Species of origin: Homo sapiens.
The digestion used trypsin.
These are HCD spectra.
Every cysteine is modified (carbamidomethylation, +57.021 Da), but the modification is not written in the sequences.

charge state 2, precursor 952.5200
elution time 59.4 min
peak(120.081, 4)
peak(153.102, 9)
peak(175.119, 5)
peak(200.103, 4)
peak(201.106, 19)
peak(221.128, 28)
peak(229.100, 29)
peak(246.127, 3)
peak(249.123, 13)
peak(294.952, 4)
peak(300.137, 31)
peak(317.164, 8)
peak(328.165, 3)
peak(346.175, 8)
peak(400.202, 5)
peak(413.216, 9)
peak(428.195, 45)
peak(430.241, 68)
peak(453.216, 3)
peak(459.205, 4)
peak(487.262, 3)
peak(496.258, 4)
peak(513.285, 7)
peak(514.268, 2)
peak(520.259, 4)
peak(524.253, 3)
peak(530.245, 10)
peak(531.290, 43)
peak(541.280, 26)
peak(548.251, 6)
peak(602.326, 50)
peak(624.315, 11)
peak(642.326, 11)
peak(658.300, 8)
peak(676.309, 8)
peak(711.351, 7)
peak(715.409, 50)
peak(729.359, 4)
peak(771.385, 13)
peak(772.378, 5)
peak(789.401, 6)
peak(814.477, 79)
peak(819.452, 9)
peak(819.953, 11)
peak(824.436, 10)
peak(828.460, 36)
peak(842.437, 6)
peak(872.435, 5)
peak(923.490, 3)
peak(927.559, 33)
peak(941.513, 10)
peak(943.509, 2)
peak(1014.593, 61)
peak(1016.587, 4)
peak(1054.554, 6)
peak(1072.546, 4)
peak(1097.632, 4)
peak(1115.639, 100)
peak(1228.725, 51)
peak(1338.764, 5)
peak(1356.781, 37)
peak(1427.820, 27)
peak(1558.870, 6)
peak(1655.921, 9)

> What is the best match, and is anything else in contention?
TFPMAQLTSIVIATPGTR (prob. 99%)

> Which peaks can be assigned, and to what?
y_1 at 175.12; y_4 at 430.24; y_5 at 531.29; y_6 at 602.33; y_7 at 715.41; y_8 at 814.48; y_9 at 927.56; y_10 at 1014.59; y_11 at 1115.64; y_12 at 1228.73; y_13 at 1356.78; y_14 at 1427.82; y_15 at 1558.87; y_16 at 1655.92; y_16++ at 828.46; b_2 at 249.12; b_3 at 346.18; b_5 at 548.25; b_6 at 676.31; b_7 at 789.40; y_4-NH3 at 413.22; y_11-H2O at 1097.63; y_13-H2O at 1338.76; y_16-H2O++ at 819.45; y_16-NH3++ at 819.95; b_3-H2O at 328.17; b_4-H2O at 459.21; b_5-H2O at 530.25; b_6-H2O at 658.30; b_7-H2O at 771.39; b_8-H2O at 872.44; b_10-H2O at 1072.55; a_2 at 221.13; a_5 at 520.26; p-H2O++ at 943.51; internal AQ at 200.10; internal PM-CO at 201.11; internal PM at 229.10; internal PMA at 300.14; internal PMAQ at 428.20; internal PMAQL at 541.28; internal PMAQLT at 642.33; imm. F at 120.08

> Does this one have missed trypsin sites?
No.